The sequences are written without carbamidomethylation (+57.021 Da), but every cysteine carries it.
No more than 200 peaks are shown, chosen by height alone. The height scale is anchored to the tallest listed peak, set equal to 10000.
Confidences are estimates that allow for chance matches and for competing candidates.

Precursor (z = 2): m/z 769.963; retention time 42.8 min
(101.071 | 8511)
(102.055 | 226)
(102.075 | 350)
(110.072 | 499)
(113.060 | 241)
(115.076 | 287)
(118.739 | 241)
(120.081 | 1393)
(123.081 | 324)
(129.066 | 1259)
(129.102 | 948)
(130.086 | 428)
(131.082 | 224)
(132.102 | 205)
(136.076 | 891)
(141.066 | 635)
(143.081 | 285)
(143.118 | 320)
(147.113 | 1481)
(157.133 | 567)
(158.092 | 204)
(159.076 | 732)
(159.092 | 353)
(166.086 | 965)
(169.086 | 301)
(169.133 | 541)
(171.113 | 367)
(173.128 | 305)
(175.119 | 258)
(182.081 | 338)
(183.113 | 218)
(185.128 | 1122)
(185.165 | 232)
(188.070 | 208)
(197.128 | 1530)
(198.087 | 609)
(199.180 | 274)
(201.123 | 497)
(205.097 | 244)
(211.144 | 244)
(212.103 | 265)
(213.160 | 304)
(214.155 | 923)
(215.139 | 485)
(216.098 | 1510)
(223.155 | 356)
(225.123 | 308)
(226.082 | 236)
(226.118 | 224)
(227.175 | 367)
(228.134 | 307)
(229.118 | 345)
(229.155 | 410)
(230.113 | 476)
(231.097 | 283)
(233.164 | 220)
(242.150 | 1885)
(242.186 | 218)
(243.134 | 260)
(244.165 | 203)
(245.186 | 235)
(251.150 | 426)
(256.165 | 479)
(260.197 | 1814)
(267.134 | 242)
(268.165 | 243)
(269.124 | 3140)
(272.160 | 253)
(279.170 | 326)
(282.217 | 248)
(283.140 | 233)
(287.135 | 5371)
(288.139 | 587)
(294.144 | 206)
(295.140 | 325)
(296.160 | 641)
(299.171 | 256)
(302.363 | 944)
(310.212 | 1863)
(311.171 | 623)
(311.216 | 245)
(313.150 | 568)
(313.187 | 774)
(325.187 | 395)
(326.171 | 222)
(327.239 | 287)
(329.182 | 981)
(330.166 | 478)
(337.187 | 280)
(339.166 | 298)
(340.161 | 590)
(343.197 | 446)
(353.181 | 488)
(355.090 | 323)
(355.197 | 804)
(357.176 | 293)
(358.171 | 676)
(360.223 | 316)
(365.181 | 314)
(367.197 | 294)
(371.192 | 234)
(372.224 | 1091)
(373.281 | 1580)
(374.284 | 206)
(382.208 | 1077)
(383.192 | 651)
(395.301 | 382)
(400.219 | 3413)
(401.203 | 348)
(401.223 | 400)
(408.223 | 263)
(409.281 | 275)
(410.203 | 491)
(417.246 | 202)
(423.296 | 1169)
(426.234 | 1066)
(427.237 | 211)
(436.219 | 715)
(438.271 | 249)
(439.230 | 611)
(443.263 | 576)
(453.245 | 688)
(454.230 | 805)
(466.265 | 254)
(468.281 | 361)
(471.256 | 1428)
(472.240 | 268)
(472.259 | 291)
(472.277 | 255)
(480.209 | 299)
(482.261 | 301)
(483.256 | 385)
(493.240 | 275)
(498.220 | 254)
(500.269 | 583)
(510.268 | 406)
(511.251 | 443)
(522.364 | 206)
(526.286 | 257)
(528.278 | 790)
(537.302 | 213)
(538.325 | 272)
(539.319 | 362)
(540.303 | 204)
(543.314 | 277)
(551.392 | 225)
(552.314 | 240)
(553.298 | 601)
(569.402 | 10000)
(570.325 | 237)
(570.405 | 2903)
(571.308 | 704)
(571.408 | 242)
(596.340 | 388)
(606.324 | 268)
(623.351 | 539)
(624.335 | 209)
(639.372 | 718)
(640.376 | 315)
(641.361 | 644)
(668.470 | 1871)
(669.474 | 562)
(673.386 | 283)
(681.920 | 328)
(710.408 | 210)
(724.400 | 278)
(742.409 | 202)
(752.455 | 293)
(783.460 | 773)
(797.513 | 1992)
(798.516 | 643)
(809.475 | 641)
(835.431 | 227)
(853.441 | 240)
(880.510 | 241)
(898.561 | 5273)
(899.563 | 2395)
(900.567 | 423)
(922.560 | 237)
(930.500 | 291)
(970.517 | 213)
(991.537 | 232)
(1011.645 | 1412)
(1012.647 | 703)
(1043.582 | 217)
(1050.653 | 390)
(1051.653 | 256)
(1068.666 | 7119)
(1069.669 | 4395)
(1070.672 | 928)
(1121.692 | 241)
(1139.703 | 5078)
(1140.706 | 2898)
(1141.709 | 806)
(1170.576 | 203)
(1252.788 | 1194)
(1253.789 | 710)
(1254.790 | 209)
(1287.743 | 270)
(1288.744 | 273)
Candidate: ASQLAGLTEVPVILK
Match confidence: 99%
Elemental formula: C70H123N17O21
Theoretical neutral mass: 1537.9079 Da
Explained intensity: 74%
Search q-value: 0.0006
Residues the ladder does not order: A1-S2, P11-V12
Peak identities:
  147.113 y1
  260.197 y2
  373.281 y3
  569.402 y5
  668.470 y6
  797.513 y7
  898.561 y8
  1011.645 y9
  1068.666 y10
  1139.703 y11
  1252.788 y12
  159.076 b2
  287.135 b3
  400.219 b4
  471.256 b5
  528.278 b6
  641.361 b7
  742.409 b8
  970.517 b10
  129.102 y1-H2O
  130.086 y1-NH3
  242.186 y2-H2O
  1050.653 y10-H2O
  1121.692 y11-H2O
  681.920 y13-H2O++
  141.066 b2-H2O
  269.124 b3-H2O
  382.208 b4-H2O
  383.192 b4-NH3
  453.245 b5-H2O
  454.230 b5-NH3
  510.268 b6-H2O
  511.251 b6-NH3
  623.351 b7-H2O
  624.335 b7-NH3
  724.400 b8-H2O
  853.441 b9-H2O
  131.082 a2
  372.224 a4
  443.263 a5
  129.066 internal AG
  143.118 internal GL-CO
  157.133 internal LA-CO
  169.133 internal VP-CO
  171.113 internal GL
  185.128 internal LA
  185.165 internal VI-CO
  197.128 internal VP
  198.087 internal SQ-H2O
  199.180 internal IL-CO
  201.123 internal EV-CO
  213.160 internal VI
  214.155 internal QL-CO
  215.139 internal LT
  216.098 internal SQ
  227.175 internal IL
  229.118 internal EV
  231.097 internal TE
  242.150 internal QL
  272.160 internal GLT
  310.212 internal PVI
  311.171 internal SQL-H2O
  313.187 internal QLA
  326.171 internal EVP
  329.182 internal SQL
  330.166 internal TEV
  343.197 internal AGLT
  401.203 internal GLTE
  409.281 internal VPVI
  423.296 internal PVIL
  101.071 Q immonium
  102.055 E immonium
  102.075 Q immonium isotope
  288.139 b3 isotope
  311.216 internal PVI isotope
  374.284 y3 isotope
  401.223 b4 isotope
  472.259 b5 isotope
  570.405 y5 isotope
  571.408 y5 2nd isotope
  669.474 y6 isotope
  798.516 y7 isotope
  899.563 y8 isotope
  900.567 y8 2nd isotope
  1012.647 y9 isotope
  1051.653 y10-H2O isotope
  1069.669 y10 isotope
  1070.672 y10 2nd isotope
  1140.706 y11 isotope
  1141.709 y11 2nd isotope
  1253.789 y12 isotope
  1254.790 y12 2nd isotope

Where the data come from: Sample species: Legionella pneumophila. The sample was digested using trypsin. The mass spectrometer used was Q Exactive, with HCD as the fragmentation method.